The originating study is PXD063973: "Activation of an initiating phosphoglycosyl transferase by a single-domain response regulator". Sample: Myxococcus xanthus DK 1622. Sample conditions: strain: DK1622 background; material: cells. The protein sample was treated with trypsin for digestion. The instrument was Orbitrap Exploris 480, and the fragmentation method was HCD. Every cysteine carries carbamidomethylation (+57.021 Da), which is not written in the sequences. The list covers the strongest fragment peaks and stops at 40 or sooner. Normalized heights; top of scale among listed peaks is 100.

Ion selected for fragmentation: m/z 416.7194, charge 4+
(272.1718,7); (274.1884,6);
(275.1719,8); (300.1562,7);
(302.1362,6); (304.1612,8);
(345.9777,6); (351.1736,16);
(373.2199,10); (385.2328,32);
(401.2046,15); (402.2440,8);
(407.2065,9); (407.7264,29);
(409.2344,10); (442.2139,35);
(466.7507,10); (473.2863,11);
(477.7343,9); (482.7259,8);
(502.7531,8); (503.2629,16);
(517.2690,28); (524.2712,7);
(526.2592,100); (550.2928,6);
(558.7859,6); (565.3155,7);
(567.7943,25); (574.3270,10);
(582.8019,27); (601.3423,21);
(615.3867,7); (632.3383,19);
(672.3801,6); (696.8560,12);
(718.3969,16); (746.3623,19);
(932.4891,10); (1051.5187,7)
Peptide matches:
  VTAEVLPAHGEKCPR | 0.99
Modified residues: only the fixed ones
Calculated mass: 1662.8512 Da
Intensity explained: 46%
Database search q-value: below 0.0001
From protein: Isoleucine--tRNA ligase (ileS, Q1DFE1)
Protein positions: 928-942
Taxon: Myxococcus xanthus
Neutral mass: 1662.848 Da
Labelled peaks: y9 2+ (526.2592), y7 2+ (442.2139), y10 2+ (582.8019), y6 (746.3623), y11 2+ (632.3383), y9 3+ (351.1736), b4 (401.2046), b13 2+ (696.8560), y8 2+ (477.7343), int AEV (300.1562), y9 (1051.5187), y2 (272.1718), int TAE (302.1362)
Apparently also in the isolation window: ITTDVSKPMAGK, charge 3, m/z 416.56; its peaks: y3 (275.1719), y5 (503.2629), y7 (718.3969), y9 (932.4891)